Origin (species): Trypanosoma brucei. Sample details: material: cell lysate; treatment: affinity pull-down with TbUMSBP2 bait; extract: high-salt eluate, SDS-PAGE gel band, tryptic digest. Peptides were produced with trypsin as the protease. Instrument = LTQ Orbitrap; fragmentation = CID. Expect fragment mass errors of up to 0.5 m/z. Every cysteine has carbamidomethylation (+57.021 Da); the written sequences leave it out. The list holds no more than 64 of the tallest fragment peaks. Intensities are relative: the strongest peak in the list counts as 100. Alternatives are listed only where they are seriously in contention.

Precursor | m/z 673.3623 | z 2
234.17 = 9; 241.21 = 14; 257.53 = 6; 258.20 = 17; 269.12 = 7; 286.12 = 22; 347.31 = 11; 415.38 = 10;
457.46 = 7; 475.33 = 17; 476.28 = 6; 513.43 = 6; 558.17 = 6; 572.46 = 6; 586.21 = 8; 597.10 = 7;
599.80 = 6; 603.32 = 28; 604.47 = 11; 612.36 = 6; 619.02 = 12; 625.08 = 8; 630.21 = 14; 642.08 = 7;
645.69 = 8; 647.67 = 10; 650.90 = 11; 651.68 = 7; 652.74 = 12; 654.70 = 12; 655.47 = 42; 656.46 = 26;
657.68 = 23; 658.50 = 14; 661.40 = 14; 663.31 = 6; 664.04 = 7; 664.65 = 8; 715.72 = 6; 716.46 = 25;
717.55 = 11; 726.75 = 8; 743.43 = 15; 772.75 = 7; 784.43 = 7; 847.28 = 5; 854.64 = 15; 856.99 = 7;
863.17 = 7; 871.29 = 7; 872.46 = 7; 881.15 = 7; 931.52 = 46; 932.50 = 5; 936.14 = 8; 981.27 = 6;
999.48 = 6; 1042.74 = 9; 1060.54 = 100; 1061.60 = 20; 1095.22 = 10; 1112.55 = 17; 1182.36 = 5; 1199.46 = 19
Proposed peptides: {"WVESQLQQLSK": "99%"}
Theoretical neutral mass: 1344.7038 Da | Intensity explained: 51% | Cleavages seen: 8 of 10 | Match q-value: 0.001 | Source protein: Importin beta-1 subunit, putative (Tb10.70.4720, Q38BV5) | Taxon: Trypanosoma brucei | Residues the ladder does not order: W1-V2, S4-Q5
Peak identities:
* 234.17 = y2
* 347.31 = y3
* 475.33 = y4
* 603.32 = y5
* 716.46 = y6
* 931.52 = y8
* 1060.54 = y9
* 286.12 = b2
* 630.21 = b5
* 743.43 = b6
* 871.29 = b7
* 999.48 = b8
* 1112.55 = b9
* 1199.46 = b10
* 586.21 = y5-NH3
* 269.12 = b2-NH3
* 612.36 = b5-H2O
* 258.20 = a2
* 476.28 = y4 13C
* 604.47 = y5 13C
* 717.55 = y6 13C
* 932.50 = y8 13C
* 1061.60 = y9 13C